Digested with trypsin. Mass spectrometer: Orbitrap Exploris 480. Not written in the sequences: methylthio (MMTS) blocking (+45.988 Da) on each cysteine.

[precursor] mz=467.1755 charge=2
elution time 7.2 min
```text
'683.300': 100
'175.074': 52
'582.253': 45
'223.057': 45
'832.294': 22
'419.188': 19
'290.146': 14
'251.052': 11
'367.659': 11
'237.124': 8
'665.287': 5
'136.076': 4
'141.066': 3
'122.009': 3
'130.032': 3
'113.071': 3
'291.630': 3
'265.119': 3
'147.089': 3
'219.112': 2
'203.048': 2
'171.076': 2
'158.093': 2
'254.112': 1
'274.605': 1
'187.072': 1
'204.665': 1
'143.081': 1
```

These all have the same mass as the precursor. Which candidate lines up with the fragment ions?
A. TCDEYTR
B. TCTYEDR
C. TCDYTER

Result: B, TCTYEDR.

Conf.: 99%
Annotation:
290.15 → y2
419.19 → y3
582.25 → y4
291.63 → y4^2
683.30 → y5
832.29 → y6
251.05 → b2
158.09 → y1-NH3
665.29 → y5-H2O
223.06 → a2
237.12 → int(TY-CO)
265.12 → int(TY)
136.08 → imm Y